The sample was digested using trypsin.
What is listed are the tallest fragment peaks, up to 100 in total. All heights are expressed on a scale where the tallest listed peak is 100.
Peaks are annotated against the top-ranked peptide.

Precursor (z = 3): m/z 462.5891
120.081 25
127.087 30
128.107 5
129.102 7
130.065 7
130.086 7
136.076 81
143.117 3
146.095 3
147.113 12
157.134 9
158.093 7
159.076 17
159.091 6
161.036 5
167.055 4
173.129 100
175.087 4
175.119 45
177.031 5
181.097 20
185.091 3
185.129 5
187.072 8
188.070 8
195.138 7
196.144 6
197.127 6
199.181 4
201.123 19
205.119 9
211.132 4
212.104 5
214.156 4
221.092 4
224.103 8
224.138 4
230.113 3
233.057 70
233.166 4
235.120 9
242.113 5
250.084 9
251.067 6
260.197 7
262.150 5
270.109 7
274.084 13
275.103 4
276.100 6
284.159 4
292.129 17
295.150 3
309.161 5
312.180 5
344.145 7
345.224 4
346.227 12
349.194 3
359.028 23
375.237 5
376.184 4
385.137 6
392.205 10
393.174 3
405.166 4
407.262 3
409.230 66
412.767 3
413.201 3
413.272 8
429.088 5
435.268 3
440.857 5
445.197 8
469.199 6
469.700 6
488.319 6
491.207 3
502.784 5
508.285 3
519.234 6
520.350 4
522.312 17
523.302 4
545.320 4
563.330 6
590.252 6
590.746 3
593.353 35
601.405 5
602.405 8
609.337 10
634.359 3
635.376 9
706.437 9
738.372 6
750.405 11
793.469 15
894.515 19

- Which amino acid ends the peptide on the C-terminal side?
  R = arginine.

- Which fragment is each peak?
  175.119 y1 +R | 312.180 y2 +H | 409.230 y3 +P | 205.119 y3²⁺ | 522.312 y4 +L | 593.353 y5 +A | 706.437 y6 +I | 793.469 y7 +S | 894.515 y8 +T | 201.123 b2 +SL | 158.093 y1-NH3 | 295.150 y2-NH3 | 392.205 y3-NH3 | 502.784 y9-H2O²⁺ | 173.129 a2 | 157.134 internal IA-CO | 185.129 internal IA | 212.104 internal QT-H2O | 230.113 internal QT | 235.120 internal PH | 292.129 internal YQ | 136.076 imm(Y)

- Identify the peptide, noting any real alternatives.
  SLYQTSIALPHR
ID confidence: firm
Lower-ranked matches: none in contention

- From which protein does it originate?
  Suppressor of forked domain-containing protein (PTSG_08065, F2UHW5, Salpingoeca rosetta), residues 155 to 166.